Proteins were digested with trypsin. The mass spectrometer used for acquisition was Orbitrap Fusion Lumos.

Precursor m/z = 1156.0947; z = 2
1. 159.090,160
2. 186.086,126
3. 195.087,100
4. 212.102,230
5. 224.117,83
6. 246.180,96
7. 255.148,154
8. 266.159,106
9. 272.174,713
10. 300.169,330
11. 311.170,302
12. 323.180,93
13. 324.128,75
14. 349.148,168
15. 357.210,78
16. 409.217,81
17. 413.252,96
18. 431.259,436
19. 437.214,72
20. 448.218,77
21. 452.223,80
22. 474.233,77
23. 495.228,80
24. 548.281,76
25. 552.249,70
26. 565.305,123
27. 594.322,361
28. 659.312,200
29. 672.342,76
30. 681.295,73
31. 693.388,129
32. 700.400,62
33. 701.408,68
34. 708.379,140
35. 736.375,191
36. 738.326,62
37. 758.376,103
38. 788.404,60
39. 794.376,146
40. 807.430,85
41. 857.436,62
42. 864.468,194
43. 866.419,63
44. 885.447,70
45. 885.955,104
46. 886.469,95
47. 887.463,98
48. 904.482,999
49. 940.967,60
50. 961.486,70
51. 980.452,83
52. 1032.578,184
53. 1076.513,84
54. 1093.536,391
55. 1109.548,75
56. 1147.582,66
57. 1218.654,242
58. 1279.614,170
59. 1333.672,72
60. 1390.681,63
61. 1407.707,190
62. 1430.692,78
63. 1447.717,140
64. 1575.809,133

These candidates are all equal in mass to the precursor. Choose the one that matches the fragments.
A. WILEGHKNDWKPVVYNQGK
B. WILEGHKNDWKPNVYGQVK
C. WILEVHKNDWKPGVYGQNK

B, sequence WILEGHKNDWKPNVYGQVK. b and y ions matched to peaks: 17 for A, 21 for B and 4 for C.

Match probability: 99%
Ions assigned:
imm(W): 159.090
GQ internal: 186.086
GH internal: 195.087
PN internal: 212.102
y2: 246.180
HK internal: 266.159
a2: 272.174
b2: 300.169
PNV internal: 311.170
GHK internal: 323.180
EGH internal: 324.128
YGQ internal: 349.148
y3-NH3: 357.210
b3: 413.252
y4: 431.259
LEGH internal: 437.214
VYGQ internal: 448.218
EGHK internal: 452.223
PNVY internal: 474.233
HKND internal: 495.228
y5: 594.322
PNVYGQ internal: 659.312
y6: 693.388
a6: 708.379
b6: 736.375
y13^2+: 788.404
y7: 807.430
b7: 864.468
y15^2+: 885.447
y15^2+ isotope: 885.955
y8-NH3: 887.463
y8: 904.482
b15^2+: 940.967
b8-NH3: 961.486
y9: 1032.578
b9-NH3: 1076.513
b9: 1093.536
p-NH3^2+: 1147.582
y10: 1218.654
b10: 1279.614
y11: 1333.672
b11-NH3: 1390.681
b11: 1407.707
y12-NH3: 1430.692
y12: 1447.717
y13: 1575.809